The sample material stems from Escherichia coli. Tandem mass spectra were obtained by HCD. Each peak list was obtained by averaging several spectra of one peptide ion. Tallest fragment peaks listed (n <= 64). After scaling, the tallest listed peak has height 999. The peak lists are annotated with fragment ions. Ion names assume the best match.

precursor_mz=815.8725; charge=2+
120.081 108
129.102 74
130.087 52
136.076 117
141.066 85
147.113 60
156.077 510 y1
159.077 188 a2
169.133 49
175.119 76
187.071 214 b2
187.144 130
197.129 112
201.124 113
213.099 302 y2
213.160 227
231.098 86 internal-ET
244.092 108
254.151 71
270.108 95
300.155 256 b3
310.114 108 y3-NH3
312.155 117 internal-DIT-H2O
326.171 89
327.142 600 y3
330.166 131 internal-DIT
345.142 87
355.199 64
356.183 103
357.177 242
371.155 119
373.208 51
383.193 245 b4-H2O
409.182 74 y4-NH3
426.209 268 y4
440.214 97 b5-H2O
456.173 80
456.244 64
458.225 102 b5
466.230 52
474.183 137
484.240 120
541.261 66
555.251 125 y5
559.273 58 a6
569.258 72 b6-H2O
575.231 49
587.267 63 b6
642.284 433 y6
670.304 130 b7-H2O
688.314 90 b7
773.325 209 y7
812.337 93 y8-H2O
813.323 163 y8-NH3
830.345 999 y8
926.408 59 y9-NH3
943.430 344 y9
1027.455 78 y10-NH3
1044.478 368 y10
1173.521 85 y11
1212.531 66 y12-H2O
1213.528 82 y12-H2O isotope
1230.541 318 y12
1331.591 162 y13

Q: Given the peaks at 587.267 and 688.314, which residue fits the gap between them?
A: Between the peaks lies a gap of 101.047, matching threonine (T), for which the residue mass is 101.048.

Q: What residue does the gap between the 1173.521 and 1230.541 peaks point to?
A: A residue mass of 57.021, that of glycine (G), matches the observed gap of 57.020.

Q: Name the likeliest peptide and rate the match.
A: ADITGETLGMSEVNGH
Est. probability: 0.99

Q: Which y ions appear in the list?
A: y1, y2, y3, y4, y5, y6, y7, y8, y9, y10, y11, y12 and y13.